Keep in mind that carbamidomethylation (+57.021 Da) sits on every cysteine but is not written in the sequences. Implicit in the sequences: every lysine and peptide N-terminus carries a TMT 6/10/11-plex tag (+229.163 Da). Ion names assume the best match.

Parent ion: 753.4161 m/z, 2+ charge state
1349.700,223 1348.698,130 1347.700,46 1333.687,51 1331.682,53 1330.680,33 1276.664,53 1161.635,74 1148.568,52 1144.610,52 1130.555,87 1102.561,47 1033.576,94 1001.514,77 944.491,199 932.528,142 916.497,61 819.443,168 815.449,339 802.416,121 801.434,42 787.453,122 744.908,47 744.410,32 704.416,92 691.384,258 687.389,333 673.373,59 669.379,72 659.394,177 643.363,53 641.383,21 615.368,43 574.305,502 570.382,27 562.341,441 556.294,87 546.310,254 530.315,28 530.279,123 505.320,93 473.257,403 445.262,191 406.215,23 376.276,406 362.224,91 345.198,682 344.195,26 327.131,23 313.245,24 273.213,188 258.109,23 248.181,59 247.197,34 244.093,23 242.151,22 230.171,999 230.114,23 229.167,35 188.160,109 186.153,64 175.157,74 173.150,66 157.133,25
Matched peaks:
| m/z | ion |
|---|---|
| 376.276 | y1 |
| 505.320 | y2 |
| 562.341 | y3 |
| 691.384 | y4 |
| 819.443 | y5 |
| 932.528 | y6 |
| 1033.576 | y7 |
| 1161.635 | y8 |
| 345.198 | b1 |
| 473.257 | b2 |
| 574.305 | b3 |
| 687.389 | b4 |
| 815.449 | b5 |
| 944.491 | b6 |
| 1001.514 | b7 |
| 1130.555 | b8 |
| 673.373 | y4-H2O |
| 801.434 | y5-H2O |
| 802.416 | y5-NH3 |
| 1144.610 | y8-NH3 |
| 556.294 | b3-H2O |
| 669.379 | b4-H2O |
| 445.262 | a2 |
| 546.310 | a3 |
| 659.394 | a4 |
| 787.453 | a5 |
| 916.497 | a6 |
| 1102.561 | a8 |
| 744.410 | prec-H2O++ |
| 744.908 | prec-NH3++ |
| 230.114 | int QT |
| 242.151 | int LQ |
| 258.109 | int QE |
| 230.171 | intact tag |
Sequence: N(deam)QTLQEGEK
Assignment confidence: high, 99%
Modifications: deamidation on N1 | Formula: C58[13C]8H110N14[15N]2O23 | Theoretical neutral mass: 1504.8139 Da | Matched intensity: 78% | Cleavages seen: 8 of 8 | Organism: Mus musculus | Order not shown by the fragments: none

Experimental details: The specimen is from Mus musculus.